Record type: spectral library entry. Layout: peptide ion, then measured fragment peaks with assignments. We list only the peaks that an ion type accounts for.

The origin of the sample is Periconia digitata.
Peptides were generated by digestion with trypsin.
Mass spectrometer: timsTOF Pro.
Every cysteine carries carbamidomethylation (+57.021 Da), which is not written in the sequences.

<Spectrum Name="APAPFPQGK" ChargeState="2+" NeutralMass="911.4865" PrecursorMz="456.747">
<mz>337.183 372.703 411.232 412.218 421.228 429.241 576.313 673.362 709.365 744.400 824.420</mz>
<intensity>4.0 2.3 5.6 2.2 2.5 36.5 14.0 100.0 2.9 62.8 6.3</intensity>
<label>"b4" "y7 2+" "y4-H2O" "y4-NH3" "y8 2+" "y4" "y5" "y6" "b7" "y7" "y8-NH3"</label>
</Spectrum>
Confidence: high, 99%

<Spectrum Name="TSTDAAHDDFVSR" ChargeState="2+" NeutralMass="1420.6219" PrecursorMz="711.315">
<mz>684.289 738.335 875.394 946.427 1017.459 1132.492 1233.530 1320.569 1421.614</mz>
<intensity>1.2 4.3 5.7 2.9 1.3 1.1 3.7 1.3 100.0</intensity>
<label>"b7" "y6" "y7" "y8" "y9" "y10" "y11" "y12" "precursor"</label>
</Spectrum>
Confidence: high, 99%

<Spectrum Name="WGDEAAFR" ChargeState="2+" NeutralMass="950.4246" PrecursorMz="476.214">
<mz>305.156 393.218 464.257 467.701 575.283 593.298 708.327 747.336 765.345</mz>
<intensity>1.5 8.8 15.6 12.6 4.4 13.7 29.8 2.9 100.0</intensity>
<label>"y2-NH3" "y3" "y4" "precursor-NH3 2+" "y5-H2O" "y5" "y6" "y7-H2O" "y7"</label>
</Spectrum>
Confidence: high, 99%

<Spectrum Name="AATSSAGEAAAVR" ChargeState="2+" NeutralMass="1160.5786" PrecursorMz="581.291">
<mz>329.141 400.181 407.211 471.211 487.293 510.251 537.268 572.789 616.335 673.354 675.289 744.394 799.354 813.414 814.406 831.427 888.408 918.460 987.450 1001.494 1019.506 1090.548</mz>
<intensity>6.2 6.1 4.9 7.2 7.4 11.1 7.5 5.9 16.1 100.0 10.6 66.5 4.8 3.9 8.6 91.9 4.3 63.2 3.9 12.8 13.5 14.7</intensity>
<label>"AGEA internal" "b5-H2O" "y9-H2O 2+" "b6-H2O" "y5" "y11 2+" "y12-NH3 2+" "precursor-NH3 2+" "y6" "y7" "b8" "y8" "b10-H2O" "y9-H2O" "y9-NH3" "y9" "b11" "y10" "b12" "y11-H2O" "y11" "y12"</label>
</Spectrum>
Confidence: high, 99%